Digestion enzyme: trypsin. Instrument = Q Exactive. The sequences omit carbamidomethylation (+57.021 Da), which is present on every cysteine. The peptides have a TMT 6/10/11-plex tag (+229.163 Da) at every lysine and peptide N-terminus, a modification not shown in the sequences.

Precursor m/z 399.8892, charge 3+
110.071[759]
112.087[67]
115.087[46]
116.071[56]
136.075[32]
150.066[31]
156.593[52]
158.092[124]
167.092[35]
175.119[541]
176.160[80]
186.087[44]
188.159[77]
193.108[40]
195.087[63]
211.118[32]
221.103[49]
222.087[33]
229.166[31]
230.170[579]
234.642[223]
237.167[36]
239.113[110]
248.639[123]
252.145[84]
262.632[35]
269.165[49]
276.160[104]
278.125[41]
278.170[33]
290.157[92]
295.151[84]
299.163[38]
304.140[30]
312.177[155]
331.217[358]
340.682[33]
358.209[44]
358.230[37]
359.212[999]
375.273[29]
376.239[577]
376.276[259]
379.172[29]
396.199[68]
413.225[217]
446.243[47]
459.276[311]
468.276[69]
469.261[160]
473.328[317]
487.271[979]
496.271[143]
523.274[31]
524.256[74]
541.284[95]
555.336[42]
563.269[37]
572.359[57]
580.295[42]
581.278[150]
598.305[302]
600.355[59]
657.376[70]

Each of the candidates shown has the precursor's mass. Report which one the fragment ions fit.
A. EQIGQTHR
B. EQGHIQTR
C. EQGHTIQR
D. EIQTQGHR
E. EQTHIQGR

Answer: A

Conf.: high
Ions assigned: {"y(1)": 175.12, "y(2)": 312.18, "y(2)++": 156.59, "y(3)": 413.23, "y(4)": 541.28, "y(5)": 598.31, "b(1)": 359.21, "b(2)": 487.27, "b(3)": 600.36, "b(4)": 657.38, "y(1)-NH3": 158.09, "y(2)-NH3": 295.15, "y(3)-NH3": 396.20, "y(4)-H2O": 523.27, "y(4)-NH3": 524.26, "y(4)-NH3++": 262.63, "y(5)-H2O": 580.30, "y(5)-NH3": 581.28, "b(2)-H2O": 469.26, "a(1)": 331.22, "a(2)": 459.28, "a(3)": 572.36, "internal GQ": 186.09, "internal TH-CO": 211.12, "internal TH-H2O": 221.10, "internal TH": 239.11, "imm H": 110.07, "imm R-NH3": 112.09, "cleaved tag": 230.17}